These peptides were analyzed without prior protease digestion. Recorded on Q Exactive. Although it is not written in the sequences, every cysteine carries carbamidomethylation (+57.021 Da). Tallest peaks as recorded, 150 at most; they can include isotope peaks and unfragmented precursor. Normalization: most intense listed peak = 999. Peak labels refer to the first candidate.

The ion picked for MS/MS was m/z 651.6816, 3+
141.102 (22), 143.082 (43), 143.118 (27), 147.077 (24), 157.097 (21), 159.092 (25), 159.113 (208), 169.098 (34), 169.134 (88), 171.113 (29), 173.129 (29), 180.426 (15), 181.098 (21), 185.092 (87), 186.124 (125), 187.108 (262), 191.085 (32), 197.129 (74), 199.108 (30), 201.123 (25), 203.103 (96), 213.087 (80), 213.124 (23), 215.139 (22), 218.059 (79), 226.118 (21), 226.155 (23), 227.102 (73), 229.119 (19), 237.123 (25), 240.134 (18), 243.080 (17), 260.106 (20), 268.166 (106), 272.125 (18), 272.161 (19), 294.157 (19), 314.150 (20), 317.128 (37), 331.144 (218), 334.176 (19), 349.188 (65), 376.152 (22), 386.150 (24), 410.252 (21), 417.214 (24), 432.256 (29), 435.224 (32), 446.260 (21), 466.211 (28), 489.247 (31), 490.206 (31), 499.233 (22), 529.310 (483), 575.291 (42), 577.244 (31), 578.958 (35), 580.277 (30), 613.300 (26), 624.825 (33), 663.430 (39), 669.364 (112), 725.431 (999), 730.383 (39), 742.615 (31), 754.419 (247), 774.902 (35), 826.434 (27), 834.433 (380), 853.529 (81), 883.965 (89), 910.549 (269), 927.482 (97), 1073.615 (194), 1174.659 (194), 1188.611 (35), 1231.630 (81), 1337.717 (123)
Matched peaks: 432.256 y4, 529.310 y5 +P, 725.431 y7 +PV, 853.529 y8 +K, 910.549 y9 +G, 1073.615 y10 +Y, 1174.659 y11 +T, 1337.717 y12 +Y, 669.364 y12²⁺, 754.419 y14²⁺ +GL, 834.433 y15²⁺ +C, 883.965 y16²⁺ +V, 927.482 y17²⁺ +S, 187.108 b2 +VS, 201.123 y2-H2O, 169.098 b2-H2O, 268.166 b3-H2O, 159.113 a2, 143.118 internal-GL-CO, 169.134 internal-PV-CO, 171.113 internal-GL, 186.124 internal-GK, 197.129 internal-PV, 218.059 internal-CG, 226.155 internal-KP, 260.106 internal-VC, 317.128 internal-VCG, 331.144 internal-CGL, 334.176 internal-GLY, 349.188 internal-YGK, 410.252 internal-VPGR, 435.224 internal-GLYT
Proposed peptide: VSVCGLYTYGKPVPGRVT [very strong]
PTMs: only the fixed ones
Bonds covered: 12 of 17
Source protein: Alpha-2-macroglobulin (A2M, Q7SIH1)
Neutral mass: 1952.023 Da
Stretches of unproven order: G5-L6, P12-V13, G15-T18